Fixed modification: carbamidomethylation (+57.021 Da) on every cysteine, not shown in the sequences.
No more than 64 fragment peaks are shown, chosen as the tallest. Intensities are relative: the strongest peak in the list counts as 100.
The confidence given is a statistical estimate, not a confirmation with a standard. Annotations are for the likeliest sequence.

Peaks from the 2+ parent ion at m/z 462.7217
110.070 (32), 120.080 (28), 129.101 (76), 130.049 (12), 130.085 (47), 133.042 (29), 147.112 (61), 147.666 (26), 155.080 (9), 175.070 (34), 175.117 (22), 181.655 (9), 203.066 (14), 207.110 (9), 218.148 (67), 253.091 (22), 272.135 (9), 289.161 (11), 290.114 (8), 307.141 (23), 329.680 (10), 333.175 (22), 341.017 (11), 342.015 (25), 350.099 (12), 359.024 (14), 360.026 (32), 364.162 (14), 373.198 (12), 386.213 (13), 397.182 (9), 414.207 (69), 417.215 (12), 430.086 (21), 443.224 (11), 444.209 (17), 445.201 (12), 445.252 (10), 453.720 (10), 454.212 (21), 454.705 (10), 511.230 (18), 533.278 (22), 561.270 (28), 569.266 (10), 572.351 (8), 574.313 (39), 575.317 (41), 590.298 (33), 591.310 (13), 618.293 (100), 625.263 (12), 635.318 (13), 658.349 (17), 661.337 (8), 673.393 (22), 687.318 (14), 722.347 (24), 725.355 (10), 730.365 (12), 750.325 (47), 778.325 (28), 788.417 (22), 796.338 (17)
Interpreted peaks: y1+ +K (147.112), y2+ +C (307.141), y3+ +G (364.162), y4+ +F (511.230), b4+ (414.207), b5+ +F (561.270), b6+ +G (618.293), b7+ +C (778.325), y1-H2O+ (129.101), y1-NH3+ (130.085), y2-NH3+ (290.114), y7-H2O+ (750.325), b4-NH3+ (397.182), b5-H2O++ (272.135), a4+ (386.213), a5+ (533.278), a6+ (590.298), imm F (120.080), imm C(cam) (133.042)
Hits:
  RGAEFGCK 0.99
PTMs: only the fixed ones
Formula: C38H61N13O12S
Precursor error: +0.6 ppm
Explained intensity: 45%
Bonds covered: 4 of 7
Protein: FO synthase (fbiC, P9WP77)
Species: Mycobacterium tuberculosis
Precursor neutral mass: 923.429 Da

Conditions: The sample was prepared from Mycobacterium tuberculosis H37Rv. Cultures induced with anhydrotetracycline 36 h, labelled with azidohomoalanine 12 h; newly synthesized proteins captured on alkyne click-chemistry resin, on-column trypsin digestion; label-free LC-MS/MS on Orbitrap Eclipse. Enzyme: trypsin. MS used: Orbitrap Eclipse.